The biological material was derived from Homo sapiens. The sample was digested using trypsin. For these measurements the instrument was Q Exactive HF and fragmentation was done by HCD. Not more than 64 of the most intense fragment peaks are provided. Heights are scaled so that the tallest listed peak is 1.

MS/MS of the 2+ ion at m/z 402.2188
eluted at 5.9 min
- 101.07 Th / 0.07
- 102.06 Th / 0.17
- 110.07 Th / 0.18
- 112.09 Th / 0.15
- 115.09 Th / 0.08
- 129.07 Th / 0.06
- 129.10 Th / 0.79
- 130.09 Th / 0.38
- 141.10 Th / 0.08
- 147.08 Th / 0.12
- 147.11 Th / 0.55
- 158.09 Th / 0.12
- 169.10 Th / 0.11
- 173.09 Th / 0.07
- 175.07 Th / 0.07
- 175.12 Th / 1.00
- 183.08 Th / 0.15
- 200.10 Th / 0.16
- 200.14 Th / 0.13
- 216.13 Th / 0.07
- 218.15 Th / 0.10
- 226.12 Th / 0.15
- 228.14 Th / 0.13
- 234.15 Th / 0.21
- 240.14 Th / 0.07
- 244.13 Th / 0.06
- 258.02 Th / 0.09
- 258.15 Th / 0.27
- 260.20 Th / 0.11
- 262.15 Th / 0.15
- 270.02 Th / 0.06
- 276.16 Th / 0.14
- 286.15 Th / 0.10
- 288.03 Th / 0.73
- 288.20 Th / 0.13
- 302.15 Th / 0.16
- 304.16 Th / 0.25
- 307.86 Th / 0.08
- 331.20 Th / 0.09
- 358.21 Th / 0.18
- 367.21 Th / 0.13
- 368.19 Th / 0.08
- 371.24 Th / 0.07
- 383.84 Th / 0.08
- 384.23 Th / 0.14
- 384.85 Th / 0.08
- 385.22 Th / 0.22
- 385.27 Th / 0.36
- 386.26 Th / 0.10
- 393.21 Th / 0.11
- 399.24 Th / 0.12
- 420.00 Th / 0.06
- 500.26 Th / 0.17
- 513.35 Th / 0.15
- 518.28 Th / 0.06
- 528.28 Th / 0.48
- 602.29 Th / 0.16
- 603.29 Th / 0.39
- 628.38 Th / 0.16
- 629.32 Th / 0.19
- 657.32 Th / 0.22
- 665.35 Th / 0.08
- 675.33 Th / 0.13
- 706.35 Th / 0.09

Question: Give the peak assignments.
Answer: y1 +K at 147.11; y2 +E at 276.16; y7 at 675.33; b2 +KA at 200.14; b5 +AGA at 399.24; b6 +E at 528.28; b7 +E at 657.32; y1-H2O at 129.10; y1-NH3 at 130.09; y2-H2O at 258.15; precursor-H2O++ at 393.21; int AAG at 200.10; Imm-E at 102.06

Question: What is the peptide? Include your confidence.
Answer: KAAGAEEK, 0.99

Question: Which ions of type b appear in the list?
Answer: b2, b5, b6 and b7.

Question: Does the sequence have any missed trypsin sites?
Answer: 1: after K1.

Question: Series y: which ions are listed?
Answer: y1, y2 and y7.